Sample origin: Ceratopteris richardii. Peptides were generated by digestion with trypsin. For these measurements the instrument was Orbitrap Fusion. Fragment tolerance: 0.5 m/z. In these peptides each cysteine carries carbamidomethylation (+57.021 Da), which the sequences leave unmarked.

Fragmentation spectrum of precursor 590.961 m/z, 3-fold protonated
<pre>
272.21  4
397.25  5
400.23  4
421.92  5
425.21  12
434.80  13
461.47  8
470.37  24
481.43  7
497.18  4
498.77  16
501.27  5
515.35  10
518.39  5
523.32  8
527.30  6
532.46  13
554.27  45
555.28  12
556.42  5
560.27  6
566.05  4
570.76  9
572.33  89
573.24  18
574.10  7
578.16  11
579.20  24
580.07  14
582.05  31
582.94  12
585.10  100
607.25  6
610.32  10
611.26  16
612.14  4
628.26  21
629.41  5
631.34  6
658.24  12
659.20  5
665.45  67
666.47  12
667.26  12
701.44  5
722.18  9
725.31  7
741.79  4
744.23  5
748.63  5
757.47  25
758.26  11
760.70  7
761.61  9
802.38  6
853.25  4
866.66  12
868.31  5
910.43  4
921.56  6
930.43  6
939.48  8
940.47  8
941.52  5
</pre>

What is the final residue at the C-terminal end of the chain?
That is arginine (R).

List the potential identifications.
QEALWFQGGNLHQSR
Certainty: 0.99

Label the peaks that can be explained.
{"527.30": "y4", "868.31": "y8", "434.80": "y8²⁺", "498.77": "y9²⁺", "572.33": "y10²⁺", "665.45": "y11²⁺", "722.18": "y12²⁺", "628.26": "b5", "425.21": "b4-NH3", "610.32": "b5-H2O", "611.26": "b5-NH3", "757.47": "y13²⁺ or b6-H2O", "585.10": "p-H2O³⁺", "612.14": "b5-NH3+i", "629.41": "b5+i"}